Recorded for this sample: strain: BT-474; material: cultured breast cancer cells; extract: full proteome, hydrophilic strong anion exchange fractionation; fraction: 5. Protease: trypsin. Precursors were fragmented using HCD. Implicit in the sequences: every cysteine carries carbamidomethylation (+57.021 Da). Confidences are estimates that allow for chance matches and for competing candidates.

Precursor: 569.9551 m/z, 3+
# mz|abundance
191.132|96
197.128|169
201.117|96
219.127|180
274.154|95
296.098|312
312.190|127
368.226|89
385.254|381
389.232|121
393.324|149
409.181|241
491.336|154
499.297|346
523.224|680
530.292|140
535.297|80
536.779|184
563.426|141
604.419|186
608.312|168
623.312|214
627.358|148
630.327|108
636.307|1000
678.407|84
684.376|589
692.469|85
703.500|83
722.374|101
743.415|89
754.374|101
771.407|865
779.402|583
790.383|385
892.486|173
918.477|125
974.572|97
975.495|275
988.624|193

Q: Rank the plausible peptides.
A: [Carbamyl]-DHINLPGFSGQNPLR [99%]

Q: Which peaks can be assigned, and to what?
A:
296.098  b2
368.226  y3-NH3
385.254  y3
409.181  b3
499.297  y4
523.224  b4
536.779  y10(2+)
608.312  a5
627.358  y5
636.307  b5
684.376  y6
771.407  y7
790.383  b7
918.477  y8
975.495  y9

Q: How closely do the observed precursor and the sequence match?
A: Calc. m/z 569.9569, error -3.2 ppm.